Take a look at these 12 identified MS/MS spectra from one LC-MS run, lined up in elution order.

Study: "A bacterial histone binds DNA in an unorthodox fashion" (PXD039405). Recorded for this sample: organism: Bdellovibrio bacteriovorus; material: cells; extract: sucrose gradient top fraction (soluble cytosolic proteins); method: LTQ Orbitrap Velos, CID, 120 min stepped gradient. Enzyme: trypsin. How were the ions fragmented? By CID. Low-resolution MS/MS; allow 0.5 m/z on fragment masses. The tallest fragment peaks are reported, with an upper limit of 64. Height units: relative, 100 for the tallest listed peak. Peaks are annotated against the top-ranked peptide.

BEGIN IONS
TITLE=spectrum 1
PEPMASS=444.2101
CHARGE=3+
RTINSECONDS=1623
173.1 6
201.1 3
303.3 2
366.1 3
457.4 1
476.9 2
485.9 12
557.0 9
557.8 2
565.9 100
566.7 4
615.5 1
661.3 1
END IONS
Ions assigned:
mz,ion
485.9,y9++
565.9,y10++
201.1,b2
557.0,y10-H2O++
173.1,a2
First choice: TVC[Carbamidomethyl]GTGSVHEQR
Est. probability: 90%
PTMs: carbamidomethylation on C3
Theoretical neutral mass: 1329.6095 Da
Mass error: -0.8 ppm

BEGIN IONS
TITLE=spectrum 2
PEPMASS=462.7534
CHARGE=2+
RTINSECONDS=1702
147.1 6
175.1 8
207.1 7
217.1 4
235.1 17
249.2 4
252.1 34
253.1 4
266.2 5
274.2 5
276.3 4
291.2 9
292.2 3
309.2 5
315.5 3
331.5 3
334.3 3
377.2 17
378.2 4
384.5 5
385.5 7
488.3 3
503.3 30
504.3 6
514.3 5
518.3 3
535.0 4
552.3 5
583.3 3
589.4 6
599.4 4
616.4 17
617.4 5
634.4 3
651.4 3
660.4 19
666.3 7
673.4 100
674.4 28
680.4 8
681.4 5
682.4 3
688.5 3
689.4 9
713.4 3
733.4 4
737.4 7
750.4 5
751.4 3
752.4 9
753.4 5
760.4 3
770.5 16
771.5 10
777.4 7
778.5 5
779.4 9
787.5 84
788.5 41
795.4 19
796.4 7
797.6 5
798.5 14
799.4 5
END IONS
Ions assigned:
mz,ion
175.1,y1
274.2,y2
503.3,y4
616.4,y5
673.4,y6
787.5,y7
252.1,b2
309.2,b3
651.4,b6
750.4,b7
599.4,y5-NH3
770.5,y7-NH3
235.1,b2-NH3
291.2,b3-H2O
634.4,b6-NH3
733.4,b7-NH3
504.3,y4 iso1
617.4,y5 iso1
674.4,y6 iso1
751.4,b7 iso1
771.5,y7-NH3 iso1
788.5,y7 iso1
First choice: HNGLTQVR
Est. probability: 99%
PTMs: none
Theoretical neutral mass: 923.4937 Da
Mass error: -1.6 ppm

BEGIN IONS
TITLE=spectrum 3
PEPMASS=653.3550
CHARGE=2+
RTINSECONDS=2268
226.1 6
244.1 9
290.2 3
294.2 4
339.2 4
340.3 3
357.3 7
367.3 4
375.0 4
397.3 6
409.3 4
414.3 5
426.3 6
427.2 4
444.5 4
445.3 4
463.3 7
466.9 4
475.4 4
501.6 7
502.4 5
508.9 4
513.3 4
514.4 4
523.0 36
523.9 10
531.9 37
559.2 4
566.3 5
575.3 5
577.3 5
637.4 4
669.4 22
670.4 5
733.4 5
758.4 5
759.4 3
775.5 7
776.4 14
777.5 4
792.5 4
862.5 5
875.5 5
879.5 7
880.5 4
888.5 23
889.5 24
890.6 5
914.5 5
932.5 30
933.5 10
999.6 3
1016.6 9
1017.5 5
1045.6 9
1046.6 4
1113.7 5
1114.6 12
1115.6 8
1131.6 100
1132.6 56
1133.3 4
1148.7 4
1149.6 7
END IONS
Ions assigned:
mz,ion
290.2,y2
427.2,y3
637.4,y5
475.4,y8++
531.9,y9++
244.1,b2
414.3,b4
513.3,b5
669.4,b6
879.5,b8
1016.6,b9
1131.6,b10
409.3,y3-H2O
775.5,y6-H2O
776.4,y6-NH3
875.5,y7-NH3
932.5,y8-NH3
1045.6,y9-NH3
523.0,y9-H2O++
226.1,b2-H2O
339.2,b3-H2O
862.5,b8-NH3
999.6,b9-NH3
1113.7,b10-H2O
1114.6,b10-NH3
670.4,b6 iso1
777.5,y6-NH3 iso1
880.5,b8 iso1
933.5,y8-NH3 iso1
1017.5,b9 iso1
1046.6,y9-NH3 iso1
1115.6,b10-NH3 iso1
1132.6,b10 iso1
First choice: NEIGVRPLHDR
Est. probability: 99%
PTMs: none
Theoretical neutral mass: 1304.6949 Da
Mass error: +0.4 ppm

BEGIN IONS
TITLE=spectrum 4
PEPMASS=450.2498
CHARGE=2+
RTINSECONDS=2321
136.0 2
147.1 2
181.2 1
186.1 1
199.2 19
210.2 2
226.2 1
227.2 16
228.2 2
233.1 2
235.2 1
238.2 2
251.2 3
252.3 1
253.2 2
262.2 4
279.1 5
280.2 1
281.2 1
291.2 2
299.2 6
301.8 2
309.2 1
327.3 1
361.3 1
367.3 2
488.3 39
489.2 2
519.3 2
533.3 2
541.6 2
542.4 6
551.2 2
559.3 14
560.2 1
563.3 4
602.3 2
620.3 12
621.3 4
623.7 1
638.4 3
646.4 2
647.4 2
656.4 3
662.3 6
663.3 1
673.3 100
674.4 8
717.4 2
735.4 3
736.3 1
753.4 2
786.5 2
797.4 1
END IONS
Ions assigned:
mz,ion
262.2,y2
488.3,y4
559.3,y5
673.3,y6
786.5,y7
227.2,b2
638.4,b6
656.4,y6-NH3
620.3,b6-H2O
199.2,a2
489.2,y4 iso1
560.2,y5 iso1
674.4,y6 iso1
First choice: IINAPESR
Est. probability: 98%
PTMs: none
Theoretical neutral mass: 898.4872 Da
Mass error: -2.4 ppm

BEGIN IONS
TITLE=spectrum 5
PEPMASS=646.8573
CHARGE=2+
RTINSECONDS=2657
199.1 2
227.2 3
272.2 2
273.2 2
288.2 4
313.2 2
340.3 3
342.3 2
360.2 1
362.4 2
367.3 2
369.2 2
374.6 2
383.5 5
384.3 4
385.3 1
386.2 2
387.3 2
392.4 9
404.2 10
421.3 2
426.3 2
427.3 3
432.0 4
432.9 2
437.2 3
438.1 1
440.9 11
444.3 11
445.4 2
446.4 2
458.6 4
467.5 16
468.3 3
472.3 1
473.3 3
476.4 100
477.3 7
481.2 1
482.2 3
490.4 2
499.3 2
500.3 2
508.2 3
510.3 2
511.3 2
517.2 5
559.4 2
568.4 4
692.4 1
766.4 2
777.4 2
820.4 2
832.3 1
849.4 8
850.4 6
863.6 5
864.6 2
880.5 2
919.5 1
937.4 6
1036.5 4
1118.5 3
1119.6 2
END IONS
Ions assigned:
mz,ion
444.3,y3
559.4,y4
392.4,y6++
880.5,y7
440.9,y7++
476.4,y8++
227.2,b2
342.3,b3
849.4,b8
1118.5,b10
427.3,y3-NH3
863.6,y7-NH3
467.5,y8-H2O++
199.1,a2
445.4,y3 iso1
850.4,b8 iso1
864.6,y7-NH3 iso1
1119.6,b10 iso1
First choice: ILDAPHSDLRR
Est. probability: 99%
PTMs: none
Theoretical neutral mass: 1291.6997 Da
Mass error: +0.3 ppm

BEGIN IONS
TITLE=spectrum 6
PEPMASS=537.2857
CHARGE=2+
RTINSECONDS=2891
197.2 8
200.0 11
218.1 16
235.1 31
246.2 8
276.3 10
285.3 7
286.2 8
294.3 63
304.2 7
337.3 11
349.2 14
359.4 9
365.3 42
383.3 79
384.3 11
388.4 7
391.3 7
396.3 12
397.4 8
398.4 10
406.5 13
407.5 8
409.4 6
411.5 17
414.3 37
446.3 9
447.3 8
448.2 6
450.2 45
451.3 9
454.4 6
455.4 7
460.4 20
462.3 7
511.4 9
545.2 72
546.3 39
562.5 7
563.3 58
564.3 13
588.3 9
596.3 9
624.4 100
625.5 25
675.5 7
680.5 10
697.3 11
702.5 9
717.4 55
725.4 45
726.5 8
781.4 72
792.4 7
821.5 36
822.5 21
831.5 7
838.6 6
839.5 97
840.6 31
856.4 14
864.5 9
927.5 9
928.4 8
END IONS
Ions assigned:
mz,ion
218.1,y2
414.3,y4
511.4,y5
624.4,y6
725.4,y7
839.5,y8
235.1,b2
349.2,b3
450.2,b4
563.3,b5
856.4,b8
927.5,b9
396.3,y4-H2O
545.2,b5-H2O
451.3,b4 iso1
564.3,b5 iso1
625.5,y6 iso1
726.5,y7 iso1
840.6,y8 iso1
First choice: SM[Oxidation]NTLPPVAK
Est. probability: 99%
PTMs: oxidation on M2
Theoretical neutral mass: 1072.5587 Da
Mass error: -1.7 ppm

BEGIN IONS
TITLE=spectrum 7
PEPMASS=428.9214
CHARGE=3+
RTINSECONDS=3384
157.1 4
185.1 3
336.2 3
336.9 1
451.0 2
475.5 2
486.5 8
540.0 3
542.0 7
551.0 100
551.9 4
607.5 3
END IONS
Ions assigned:
mz,ion
451.0,y9++
486.5,y10++
551.0,y11++
607.5,y12++
185.1,b2
542.0,y11-H2O++
157.1,a2
First choice: AIEAAGGKVEVIK
Est. probability: 90%
PTMs: none
Theoretical neutral mass: 1283.7449 Da
Mass error: -2.0 ppm

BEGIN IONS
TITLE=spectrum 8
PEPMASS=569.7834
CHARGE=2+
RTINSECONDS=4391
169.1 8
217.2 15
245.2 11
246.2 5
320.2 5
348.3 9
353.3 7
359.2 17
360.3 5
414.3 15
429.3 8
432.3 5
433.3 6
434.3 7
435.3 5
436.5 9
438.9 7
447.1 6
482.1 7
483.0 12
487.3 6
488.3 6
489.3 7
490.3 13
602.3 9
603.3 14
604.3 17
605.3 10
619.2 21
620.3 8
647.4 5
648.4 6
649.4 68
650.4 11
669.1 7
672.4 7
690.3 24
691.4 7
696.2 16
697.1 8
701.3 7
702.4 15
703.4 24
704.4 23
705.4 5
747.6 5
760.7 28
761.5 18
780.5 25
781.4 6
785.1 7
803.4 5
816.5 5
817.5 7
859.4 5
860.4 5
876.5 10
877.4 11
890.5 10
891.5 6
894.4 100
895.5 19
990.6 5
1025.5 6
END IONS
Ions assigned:
mz,ion
348.3,y3
649.4,y6
780.5,y7
894.4,y8
1025.5,y9
245.2,b2
359.2,b3
490.3,b4
690.3,b6
876.5,y8-H2O
672.4,b6-H2O
217.2,a2 or y2-NH3
877.4,y8-NH3 or a8
360.3,b3 iso1
650.4,y6 iso1
691.4,b6 iso1
781.4,y7 iso1
895.5,y8 iso1
First choice: LMNMSITNSK
Est. probability: 99%
PTMs: none
Theoretical neutral mass: 1137.5522 Da
Mass error: +0.0 ppm

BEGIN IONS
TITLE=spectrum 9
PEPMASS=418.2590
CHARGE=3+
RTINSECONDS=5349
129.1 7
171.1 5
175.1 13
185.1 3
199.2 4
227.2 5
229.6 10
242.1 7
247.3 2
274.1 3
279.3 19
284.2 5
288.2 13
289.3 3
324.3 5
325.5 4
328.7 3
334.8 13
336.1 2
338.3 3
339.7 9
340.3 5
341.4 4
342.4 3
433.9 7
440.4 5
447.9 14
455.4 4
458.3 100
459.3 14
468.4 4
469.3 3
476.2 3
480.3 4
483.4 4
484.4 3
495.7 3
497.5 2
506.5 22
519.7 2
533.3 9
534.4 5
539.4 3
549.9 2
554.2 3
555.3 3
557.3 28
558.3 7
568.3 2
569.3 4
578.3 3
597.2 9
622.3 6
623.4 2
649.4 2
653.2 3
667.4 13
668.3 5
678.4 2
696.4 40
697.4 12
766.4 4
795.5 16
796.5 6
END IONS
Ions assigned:
mz,ion
175.1,y1
288.2,y2
458.3,y4
229.6,y4++
557.3,y5
279.3,y5++
328.7,y6++
506.5,y9++
242.1,b2
468.4,b4
597.2,b5
696.4,b6
795.5,b7
447.9,b8++
339.7,b6-H2O++
459.3,y4 iso1
558.3,y5 iso1
697.4,b6 iso1
796.5,b7 iso1
First choice: LKPEEVVVALR
Est. probability: 99%
PTMs: none
Theoretical neutral mass: 1251.7551 Da
Mass error: +0.1 ppm

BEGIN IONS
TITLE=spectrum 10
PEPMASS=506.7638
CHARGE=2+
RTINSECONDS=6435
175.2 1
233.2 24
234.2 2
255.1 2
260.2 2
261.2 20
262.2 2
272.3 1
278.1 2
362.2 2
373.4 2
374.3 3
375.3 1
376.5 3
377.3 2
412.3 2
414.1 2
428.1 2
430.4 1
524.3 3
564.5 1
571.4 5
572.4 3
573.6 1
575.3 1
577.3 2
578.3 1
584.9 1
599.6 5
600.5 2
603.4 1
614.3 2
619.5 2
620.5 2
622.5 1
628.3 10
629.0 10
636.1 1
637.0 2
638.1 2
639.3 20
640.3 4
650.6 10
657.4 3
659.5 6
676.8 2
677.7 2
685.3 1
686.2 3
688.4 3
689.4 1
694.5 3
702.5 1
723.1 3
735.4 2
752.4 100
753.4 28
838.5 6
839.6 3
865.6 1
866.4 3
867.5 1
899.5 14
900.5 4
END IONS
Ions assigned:
mz,ion
278.1,y2
524.3,y4
639.3,y5
752.4,y6
899.5,y7
261.2,b2
374.3,b3
866.4,b7
260.2,y2-H2O
233.2,a2
838.5,a7
640.3,y5 iso1
753.4,y6 iso1
867.5,b7 iso1
900.5,y7 iso1
First choice: IFLDM[Oxidation]VMK
Est. probability: 98%
PTMs: oxidation on M5
Theoretical neutral mass: 1011.5133 Da
Mass error: -0.3 ppm

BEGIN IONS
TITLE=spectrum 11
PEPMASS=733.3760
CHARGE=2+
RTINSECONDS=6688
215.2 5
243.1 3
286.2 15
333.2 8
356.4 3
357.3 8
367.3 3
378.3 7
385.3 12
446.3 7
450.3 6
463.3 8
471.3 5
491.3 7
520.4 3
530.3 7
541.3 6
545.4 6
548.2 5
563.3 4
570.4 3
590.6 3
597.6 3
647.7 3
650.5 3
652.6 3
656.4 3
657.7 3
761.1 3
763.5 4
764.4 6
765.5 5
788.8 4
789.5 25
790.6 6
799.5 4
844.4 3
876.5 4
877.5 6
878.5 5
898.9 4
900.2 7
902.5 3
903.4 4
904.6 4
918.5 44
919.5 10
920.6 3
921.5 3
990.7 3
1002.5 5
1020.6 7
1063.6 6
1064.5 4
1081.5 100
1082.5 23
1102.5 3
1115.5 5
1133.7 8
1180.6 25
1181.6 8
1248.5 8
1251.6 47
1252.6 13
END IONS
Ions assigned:
mz,ion
333.2,y3
446.3,y4
545.4,y5
789.5,y7
918.5,y8
1081.5,y9
541.3,y9++
1180.6,y10
1251.6,y11
215.2,b2
286.2,b3
385.3,b4
921.5,b8
1020.6,b9
1133.7,b10
656.4,y6-H2O
1063.6,y9-H2O
367.3,b4-H2O
530.3,b5-H2O
903.4,b8-H2O
1002.5,b9-H2O
357.3,a4
520.4,a5
764.4,a7
790.6,y7 iso1
919.5,y8 iso1
1082.5,y9 iso1
1181.6,y10 iso1
1252.6,y11 iso1
First choice: TLAVYEDEVLDAK
Est. probability: 99%
PTMs: none
Theoretical neutral mass: 1464.7348 Da
Mass error: +1.8 ppm

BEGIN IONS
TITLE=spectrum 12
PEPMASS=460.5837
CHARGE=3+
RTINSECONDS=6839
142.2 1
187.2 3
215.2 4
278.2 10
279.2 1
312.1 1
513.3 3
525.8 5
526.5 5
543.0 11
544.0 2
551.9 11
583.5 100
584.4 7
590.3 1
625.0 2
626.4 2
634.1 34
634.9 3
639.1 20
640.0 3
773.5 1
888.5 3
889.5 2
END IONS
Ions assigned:
mz,ion
278.2,y2
525.8,y9++
583.5,y10++
634.1,y11++
215.2,b2
590.3,b5
551.9,b10++
625.0,y11-H2O++
543.0,b10-H2O++
187.2,a2
First choice: LTDFLAGIRDMK
Est. probability: 90%
PTMs: none
Theoretical neutral mass: 1378.7279 Da
Mass error: +1.0 ppm